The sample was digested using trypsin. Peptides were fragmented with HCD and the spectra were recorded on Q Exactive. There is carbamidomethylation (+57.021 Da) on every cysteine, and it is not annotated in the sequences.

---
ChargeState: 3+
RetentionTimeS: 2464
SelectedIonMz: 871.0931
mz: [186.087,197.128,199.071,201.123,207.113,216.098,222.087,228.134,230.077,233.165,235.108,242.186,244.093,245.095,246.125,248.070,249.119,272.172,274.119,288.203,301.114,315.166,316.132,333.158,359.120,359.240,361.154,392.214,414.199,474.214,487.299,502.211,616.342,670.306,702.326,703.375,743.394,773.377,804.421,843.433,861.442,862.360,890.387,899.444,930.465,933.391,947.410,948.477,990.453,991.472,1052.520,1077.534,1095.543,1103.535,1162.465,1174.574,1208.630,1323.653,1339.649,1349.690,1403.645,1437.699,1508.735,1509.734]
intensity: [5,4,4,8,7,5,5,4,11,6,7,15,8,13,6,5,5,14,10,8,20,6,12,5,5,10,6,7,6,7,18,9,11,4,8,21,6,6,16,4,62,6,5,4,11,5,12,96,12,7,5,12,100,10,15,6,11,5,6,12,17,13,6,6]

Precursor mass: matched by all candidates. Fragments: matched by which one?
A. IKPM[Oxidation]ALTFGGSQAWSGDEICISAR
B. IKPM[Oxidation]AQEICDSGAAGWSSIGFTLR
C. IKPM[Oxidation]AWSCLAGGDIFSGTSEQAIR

IKPM[Oxidation]AWSCLAGGDIFSGTSEQAIR, listed as C. Matched b and y ions stand at 1 for A, 3 for B and 20 for C.

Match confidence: high
What each peak is: 288.203 [y2] | 359.240 [y3] | 487.299 [y4] | 616.342 [y5] | 703.375 [y6] | 804.421 [y7] | 861.442 [y8] | 948.477 [y9] | 1095.543 [y10] | 1208.630 [y11] | 1323.653 [y12] | 1437.699 [y14] | 1508.735 [y15] | 242.186 [b2] | 743.394 [b6] | 990.453 [b8] | 1103.535 [b9] | 1174.574 [b10] | 1403.645 [b13] | 702.326 [b13 2+] | 843.433 [y8-H2O] | 930.465 [y9-H2O] | 1077.534 [y10-H2O] | 1339.649 [b13-CH4SO] | 186.087 [internal AGG] | 207.113 [internal FS-CO] | 230.077 [internal GGD] | 235.108 [internal FS] | 245.095 [internal PM[Oxidation]] | 246.125 [internal WS-CO] | 248.070 [internal SC] | 274.119 [internal WS] | 301.114 [internal AGGD] | 316.132 [internal PM[Oxidation]A] | 361.154 [internal SCL] | 502.211 [internal PM[Oxidation]AW] | 1509.734 [y15 iso1]